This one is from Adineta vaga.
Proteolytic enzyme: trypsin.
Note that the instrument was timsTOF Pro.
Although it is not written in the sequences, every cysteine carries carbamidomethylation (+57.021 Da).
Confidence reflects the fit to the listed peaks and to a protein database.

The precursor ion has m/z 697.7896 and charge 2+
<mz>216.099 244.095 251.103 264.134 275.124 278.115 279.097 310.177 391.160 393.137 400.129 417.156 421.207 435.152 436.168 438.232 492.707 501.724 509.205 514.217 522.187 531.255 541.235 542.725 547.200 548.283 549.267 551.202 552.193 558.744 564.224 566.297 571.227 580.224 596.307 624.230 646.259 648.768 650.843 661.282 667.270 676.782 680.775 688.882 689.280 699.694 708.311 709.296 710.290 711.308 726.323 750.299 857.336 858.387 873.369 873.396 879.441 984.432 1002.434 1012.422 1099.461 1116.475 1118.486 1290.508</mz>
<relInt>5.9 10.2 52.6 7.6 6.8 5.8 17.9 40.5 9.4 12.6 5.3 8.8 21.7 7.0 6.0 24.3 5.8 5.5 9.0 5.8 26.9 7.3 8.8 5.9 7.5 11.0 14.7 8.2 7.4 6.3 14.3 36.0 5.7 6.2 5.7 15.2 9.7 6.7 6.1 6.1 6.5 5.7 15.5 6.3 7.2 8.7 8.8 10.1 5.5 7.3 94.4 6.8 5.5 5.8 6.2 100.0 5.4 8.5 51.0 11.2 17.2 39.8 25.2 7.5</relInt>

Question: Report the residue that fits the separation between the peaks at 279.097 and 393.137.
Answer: The residue mass of asparagine (N) is 114.043, which matches the gap of 114.040.

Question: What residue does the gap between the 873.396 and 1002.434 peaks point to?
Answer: Difference 129.038, in line with glutamate (E) (residue mass 129.043).

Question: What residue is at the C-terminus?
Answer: It is lysine (K).

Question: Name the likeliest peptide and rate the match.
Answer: DYNEFCQQYK (99%)

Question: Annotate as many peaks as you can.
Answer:
216.099,internal-NE-CO
244.095,internal-NE
251.103,a2
278.115,internal-YN
279.097,b2
310.177,y2
391.160,internal-NEF
393.137,b3
417.156,internal-CQQ
421.207,y3-NH3
436.168,internal-FCQ
438.232,y3
492.707,y7-H2O^2
501.724,y7^2
522.187,b4
548.283,y4-H2O
549.267,y4-NH3
558.744,y8^2
564.224,internal-FCQQ
566.297,y4
689.280,prec-NH3^2
709.296,y5-NH3
726.323,y5
873.396,y6
984.432,y7-H2O
1002.434,y7
1099.461,y8-NH3
1116.475,y8

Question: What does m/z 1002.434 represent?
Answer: m/z 1002.434: y7, the last 7 residues (EFCQQYK), charge 1+.